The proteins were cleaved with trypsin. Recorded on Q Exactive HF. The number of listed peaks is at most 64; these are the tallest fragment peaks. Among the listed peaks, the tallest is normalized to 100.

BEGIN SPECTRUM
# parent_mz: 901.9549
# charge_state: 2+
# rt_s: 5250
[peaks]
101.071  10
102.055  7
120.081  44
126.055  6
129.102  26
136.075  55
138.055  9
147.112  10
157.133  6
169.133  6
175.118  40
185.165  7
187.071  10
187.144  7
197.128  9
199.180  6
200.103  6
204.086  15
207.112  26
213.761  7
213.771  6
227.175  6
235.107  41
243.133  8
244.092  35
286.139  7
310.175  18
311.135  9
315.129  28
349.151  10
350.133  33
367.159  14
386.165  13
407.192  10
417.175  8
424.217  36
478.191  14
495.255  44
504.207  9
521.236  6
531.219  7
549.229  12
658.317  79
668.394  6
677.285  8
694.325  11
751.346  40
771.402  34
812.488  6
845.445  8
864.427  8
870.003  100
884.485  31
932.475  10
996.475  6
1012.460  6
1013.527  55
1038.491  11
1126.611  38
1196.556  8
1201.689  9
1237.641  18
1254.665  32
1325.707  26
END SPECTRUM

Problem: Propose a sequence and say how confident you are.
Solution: YADQAQLELIYANYK (99%)

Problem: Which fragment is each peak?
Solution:
| m/z | ion |
|---|---|
| 101.07 | immonium Q |
| 102.06 | immonium E |
| 129.10 | y_1-H2O |
| 136.08 | immonium Y |
| 147.11 | y_1 |
| 187.07 | AD internal |
| 199.18 | LI-CO internal |
| 200.10 | QA internal |
| 207.11 | a_2 |
| 227.18 | LI internal |
| 235.11 | b_2 |
| 243.13 | LE internal |
| 244.09 | DQ internal |
| 310.18 | y_2 |
| 315.13 | ADQ internal |
| 349.15 | YAN internal |
| 350.13 | b_3 |
| 386.17 | ADQA internal |
| 407.19 | y_3-NH3 |
| 424.22 | y_3 |
| 478.19 | b_4 |
| 495.26 | y_4 |
| 521.24 | a_5 |
| 531.22 | b_5-H2O |
| 549.23 | b_5 |
| 658.32 | y_5 |
| 677.29 | b_6 |
| 771.40 | y_6 |
| 884.49 | y_7 |
| 1013.53 | y_8 |
| 1126.61 | y_9 |
| 1237.64 | y_10-NH3 |
| 1254.67 | y_10 |
| 1325.71 | y_11 |
Likely co-fragmented peptide: GGGGSFGYSYGGGSGGGFSASSLGGGFGGGSR (3+, m/z 902.39): y_1 175.12, y_8 694.33, y_9 751.35, y_10 864.43, y_12 1038.49, y_14 1196.56